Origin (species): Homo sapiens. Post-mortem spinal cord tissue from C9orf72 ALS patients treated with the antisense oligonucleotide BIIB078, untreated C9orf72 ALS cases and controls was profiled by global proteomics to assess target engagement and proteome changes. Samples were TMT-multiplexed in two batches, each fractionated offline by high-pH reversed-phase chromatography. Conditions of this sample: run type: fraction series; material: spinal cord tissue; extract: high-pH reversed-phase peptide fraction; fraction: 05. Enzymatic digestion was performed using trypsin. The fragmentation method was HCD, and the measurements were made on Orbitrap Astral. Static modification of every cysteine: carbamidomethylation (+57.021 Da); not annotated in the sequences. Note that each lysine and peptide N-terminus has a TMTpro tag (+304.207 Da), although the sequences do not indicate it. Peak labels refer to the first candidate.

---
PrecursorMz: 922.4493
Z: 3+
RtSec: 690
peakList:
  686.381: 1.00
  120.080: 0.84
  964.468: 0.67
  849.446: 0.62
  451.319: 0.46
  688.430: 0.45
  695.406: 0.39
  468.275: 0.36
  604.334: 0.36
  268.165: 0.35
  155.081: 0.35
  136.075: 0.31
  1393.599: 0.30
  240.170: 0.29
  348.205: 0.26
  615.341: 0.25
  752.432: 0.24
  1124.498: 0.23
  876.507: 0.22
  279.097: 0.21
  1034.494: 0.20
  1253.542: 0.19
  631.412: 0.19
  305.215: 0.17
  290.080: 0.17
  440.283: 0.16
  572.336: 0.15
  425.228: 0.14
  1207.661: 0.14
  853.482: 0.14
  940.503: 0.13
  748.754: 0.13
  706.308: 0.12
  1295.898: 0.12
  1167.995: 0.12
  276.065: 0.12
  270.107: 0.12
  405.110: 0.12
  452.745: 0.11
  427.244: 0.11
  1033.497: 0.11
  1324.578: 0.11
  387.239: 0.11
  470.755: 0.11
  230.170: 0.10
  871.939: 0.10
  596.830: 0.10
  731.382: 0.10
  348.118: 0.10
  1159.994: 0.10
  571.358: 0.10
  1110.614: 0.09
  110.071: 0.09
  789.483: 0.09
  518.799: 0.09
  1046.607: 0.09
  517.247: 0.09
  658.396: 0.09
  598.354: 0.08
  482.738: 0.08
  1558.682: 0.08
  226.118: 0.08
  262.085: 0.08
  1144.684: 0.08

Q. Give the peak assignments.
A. 451.319 is y1, 598.354 is y2, 695.406 is y3, 348.205 is y3++, 752.432 is y4, 853.482 is y5, 427.244 is y5++, 940.503 is y6, 470.755 is y6++, 1110.614 is y8, 1207.661 is y9, 604.334 is y9++, 468.275 is b1, 615.341 is b2, 686.381 is b3, 849.446 is b4, 964.468 is b5, 1124.498 is b6, 1253.542 is b7, 1324.578 is b8, 1558.682 is b10, 631.412 is y3-CH4SO, 688.430 is y4-CH4SO, 876.507 is y6-CH4SO, 1046.607 is y8-CH4SO, 572.336 is y9-CH4SO++, 1393.599 is b9-H2O, 440.283 is a1, 155.081 is internal PG, 262.085 is internal CE-CO, 268.165 is internal PGI, 276.065 is internal DC, 279.097 is internal YD, 290.080 is internal CE, 120.080 is imm. F, 136.075 is imm. Y, 305.215 is whole tag

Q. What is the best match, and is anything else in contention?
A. YFAYDCEASFPGISTGPM(+15.99)K (prob. 0.99)

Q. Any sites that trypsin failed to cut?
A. No.

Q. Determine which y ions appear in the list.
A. y1, y2, y3, y4, y5, y6, y8 and y9.

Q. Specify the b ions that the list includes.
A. b1, b2, b3, b4, b5, b6, b7, b8 and b10.